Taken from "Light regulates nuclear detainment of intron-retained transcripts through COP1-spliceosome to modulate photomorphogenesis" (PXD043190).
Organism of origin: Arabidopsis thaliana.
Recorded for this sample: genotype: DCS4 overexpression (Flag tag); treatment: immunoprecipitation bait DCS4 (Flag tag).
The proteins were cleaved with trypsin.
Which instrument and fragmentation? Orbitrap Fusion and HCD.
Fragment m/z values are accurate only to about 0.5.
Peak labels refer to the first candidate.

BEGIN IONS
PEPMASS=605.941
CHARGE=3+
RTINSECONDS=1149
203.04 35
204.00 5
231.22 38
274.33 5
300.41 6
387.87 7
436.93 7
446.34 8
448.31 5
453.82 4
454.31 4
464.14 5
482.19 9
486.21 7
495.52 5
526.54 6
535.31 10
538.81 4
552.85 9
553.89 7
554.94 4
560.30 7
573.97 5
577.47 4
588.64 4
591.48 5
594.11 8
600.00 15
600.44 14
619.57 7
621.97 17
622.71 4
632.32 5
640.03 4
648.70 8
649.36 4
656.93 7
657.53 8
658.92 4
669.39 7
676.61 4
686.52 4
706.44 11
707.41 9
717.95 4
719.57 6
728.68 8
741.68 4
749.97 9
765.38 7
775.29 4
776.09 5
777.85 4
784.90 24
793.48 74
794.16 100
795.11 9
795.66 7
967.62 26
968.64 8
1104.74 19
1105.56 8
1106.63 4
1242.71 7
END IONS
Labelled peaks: 448.31 (y4) | 535.31 (y5) | 765.38 (y7) | 967.62 (y9) | 1104.74 (y10) | 552.85 (y10++) | 656.93 (y12++) | 706.44 (y13++) | 749.97 (y14++) | 793.48 (y15++) | 231.22 (b2) | 526.54 (b10++) | 728.68 (b14++) | 203.04 (a2) | 600.00 (prec-H2O+++) | 968.64 (y9 13C) | 1105.56 (y10 13C)
Sequences that fit:
#1 TESSVAHHSDTESSVSR, probability 0.99
Modifications: none